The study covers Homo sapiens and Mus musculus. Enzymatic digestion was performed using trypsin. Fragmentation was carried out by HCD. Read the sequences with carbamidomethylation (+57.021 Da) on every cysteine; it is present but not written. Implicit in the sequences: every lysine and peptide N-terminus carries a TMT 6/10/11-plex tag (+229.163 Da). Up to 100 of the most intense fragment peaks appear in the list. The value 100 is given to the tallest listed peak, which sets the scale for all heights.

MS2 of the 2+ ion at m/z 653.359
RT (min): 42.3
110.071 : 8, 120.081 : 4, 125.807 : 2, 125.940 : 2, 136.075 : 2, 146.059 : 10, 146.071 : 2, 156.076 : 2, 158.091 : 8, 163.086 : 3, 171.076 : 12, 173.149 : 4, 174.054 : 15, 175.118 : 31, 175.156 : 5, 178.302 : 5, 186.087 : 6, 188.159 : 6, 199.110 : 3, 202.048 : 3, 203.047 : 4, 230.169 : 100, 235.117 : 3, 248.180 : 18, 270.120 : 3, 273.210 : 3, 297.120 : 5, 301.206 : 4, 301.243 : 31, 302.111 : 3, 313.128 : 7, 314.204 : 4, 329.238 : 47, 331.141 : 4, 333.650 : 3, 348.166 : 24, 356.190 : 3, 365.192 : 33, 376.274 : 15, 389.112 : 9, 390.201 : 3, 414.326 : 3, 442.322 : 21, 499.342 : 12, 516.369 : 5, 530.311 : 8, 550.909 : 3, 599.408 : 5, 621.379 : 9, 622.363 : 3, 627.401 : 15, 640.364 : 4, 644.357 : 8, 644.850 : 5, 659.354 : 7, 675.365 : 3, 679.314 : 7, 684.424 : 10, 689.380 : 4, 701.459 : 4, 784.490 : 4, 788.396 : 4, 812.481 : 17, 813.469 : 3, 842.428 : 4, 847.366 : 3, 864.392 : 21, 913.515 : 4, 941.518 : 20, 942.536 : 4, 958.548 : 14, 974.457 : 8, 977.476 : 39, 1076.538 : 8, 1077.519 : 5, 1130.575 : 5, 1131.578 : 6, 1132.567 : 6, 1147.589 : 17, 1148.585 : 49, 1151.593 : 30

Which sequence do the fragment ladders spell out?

The precursor ion (m/z 653.359, charge 2+) has a neutral mass of 1304.703 Da.

y series, read from the C-terminus, beginning at water plus a proton (19.018):
y1 175.118: +156.100 = R
y2 365.192: +190.074 = W(+3.99)
y? 679.314: +314.122 = a gap, perhaps Q + W
y? 864.392: +185.078 = a gap, perhaps A + N, or G + Q
y? 977.476: +113.084 = L/I
From the final y ion to the full peptide (MH+): 328.23 = V with the terminal +229.16

From the N-terminus, the b series, with one proton (1.007) as its origin:
b1 329.238: +328.231 = V with the terminal +229.16
b2 442.322: +113.084 = L/I
b3 499.342: +57.020 = G
b4 627.401: +128.059 = Q
b5 684.424: +57.023 = G
b6 812.481: +128.057 = Q
b7 941.518: +129.037 = E
Last b ion to whole peptide (MH+, less water): 346.18 = residues not identified by this step

The spectrum is assigned to VLGQGQEW[+3.9949]R, calculated mass 1304.704 Da. The masses do not tell L from I, so that choice is not read from the ladders.

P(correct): 0.90
Interpreted peaks: 158.091 is y1-NH3; 175.118 is y1; 186.087 is internal GQ; 230.169 is tag ion; 301.243 is a1; 329.238 is b1; 348.166 is y2-NH3; 356.190 is internal LGQG; 365.192 is y2; 414.326 is a2; 442.322 is b2; 499.342 is b3; 599.408 is a4; 627.401 is b4; 644.357 is p-H2O++; 644.850 is p-NH3++; 679.314 is y5; 684.424 is b5; 784.490 is a6; 812.481 is b6; 847.366 is y7-NH3; 864.392 is y7; 941.518 is b7; 977.476 is y8